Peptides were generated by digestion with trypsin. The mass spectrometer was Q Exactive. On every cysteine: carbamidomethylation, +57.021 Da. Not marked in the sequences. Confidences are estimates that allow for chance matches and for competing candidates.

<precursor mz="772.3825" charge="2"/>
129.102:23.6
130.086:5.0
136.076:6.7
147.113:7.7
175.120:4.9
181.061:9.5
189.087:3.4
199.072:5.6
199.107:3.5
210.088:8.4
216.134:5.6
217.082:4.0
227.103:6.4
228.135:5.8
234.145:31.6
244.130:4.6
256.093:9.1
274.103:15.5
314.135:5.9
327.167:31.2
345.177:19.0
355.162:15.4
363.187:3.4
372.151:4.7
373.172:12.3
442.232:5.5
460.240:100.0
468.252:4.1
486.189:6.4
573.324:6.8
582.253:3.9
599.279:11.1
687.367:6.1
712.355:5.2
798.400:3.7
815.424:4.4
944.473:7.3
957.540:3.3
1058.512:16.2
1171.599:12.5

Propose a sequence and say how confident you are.
ESGVINEQNIPESK
Probability correct: 0.99

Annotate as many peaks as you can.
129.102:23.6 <y1-H2O>
130.086:5.0 <y1-NH3>
136.076:6.7 <?>
147.113:7.7 <y1>
175.120:4.9 <?>
181.061:9.5 <?>
189.087:3.4 <a2>
199.072:5.6 <b2-H2O>
199.107:3.5 <internal PE-CO>
210.088:8.4 <?>
216.134:5.6 <y2-H2O>
217.082:4.0 <b2>
227.103:6.4 <internal PE>
228.135:5.8 <internal IN>
234.145:31.6 <y2>
244.130:4.6 <internal SGV>
256.093:9.1 <b3-H2O>
274.103:15.5 <b3>
314.135:5.9 <internal PES>
327.167:31.2 <?>
345.177:19.0 <y3-H2O>
355.162:15.4 <b4-H2O>
363.187:3.4 <y3>
372.151:4.7 <internal NEQ>
373.172:12.3 <b4>
442.232:5.5 <y4-H2O>
460.240:100.0 <y4>
468.252:4.1 <?>
486.189:6.4 <?>
573.324:6.8 <y5>
582.253:3.9 <?>
599.279:11.1 <?>
687.367:6.1 <y6>
712.355:5.2 <?>
798.400:3.7 <y7-NH3>
815.424:4.4 <y7>
944.473:7.3 <y8>
957.540:3.3 <?>
1058.512:16.2 <y9>
1171.599:12.5 <y10>

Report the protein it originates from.
ATP synthase subunit beta, chloroplastic (atpB, A0A0G2QXY4), residues 218 to 231.

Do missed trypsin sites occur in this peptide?
Missed sites: 0.

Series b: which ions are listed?
b2, b3 and b4.

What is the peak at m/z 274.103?
m/z 274.103 is due to b3, that is, the first 3 residues (ESG), charge 1+.